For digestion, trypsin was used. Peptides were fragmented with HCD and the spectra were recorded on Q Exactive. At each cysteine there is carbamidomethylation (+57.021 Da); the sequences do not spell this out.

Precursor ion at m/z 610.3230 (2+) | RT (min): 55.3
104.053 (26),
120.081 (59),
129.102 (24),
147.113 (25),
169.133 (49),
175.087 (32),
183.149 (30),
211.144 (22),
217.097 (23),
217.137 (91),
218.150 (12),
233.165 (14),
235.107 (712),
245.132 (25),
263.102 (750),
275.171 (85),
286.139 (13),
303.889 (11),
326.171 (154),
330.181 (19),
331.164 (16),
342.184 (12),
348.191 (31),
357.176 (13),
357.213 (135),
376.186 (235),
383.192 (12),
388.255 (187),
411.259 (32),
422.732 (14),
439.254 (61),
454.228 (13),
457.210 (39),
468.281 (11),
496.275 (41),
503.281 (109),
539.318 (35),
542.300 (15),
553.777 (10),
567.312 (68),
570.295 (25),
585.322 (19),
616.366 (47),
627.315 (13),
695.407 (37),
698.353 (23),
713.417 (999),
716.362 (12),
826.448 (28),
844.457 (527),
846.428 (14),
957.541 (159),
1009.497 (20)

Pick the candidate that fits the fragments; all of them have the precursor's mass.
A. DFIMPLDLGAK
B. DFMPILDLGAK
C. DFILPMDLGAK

Answer: A

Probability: 99%
Peak labels: 147.113: y1, 218.150: y2, 275.171: y3, 388.255: y4, 503.281: y5, 616.366: y6, 713.417: y7, 357.213: y7^2+, 844.457: y8, 422.732: y8^2+, 957.541: y9, 263.102: b2, 376.186: b3, 129.102: y1-H2O, 695.407: y7-H2O, 826.448: y8-H2O, 235.107: a2, 348.191: a3, 183.149: PL-CO internal, 211.144: PL internal, 217.137: IM-CO internal, 245.132: IM internal, 286.139: DLG internal, 326.171: PLD internal, 342.184: IMP internal, 357.176: DLGA internal, 439.254: PLDL internal, 457.210: MPLD internal, 496.275: PLDLG internal, 567.312: PLDLGA internal, 104.053: immonium M, 120.081: immonium F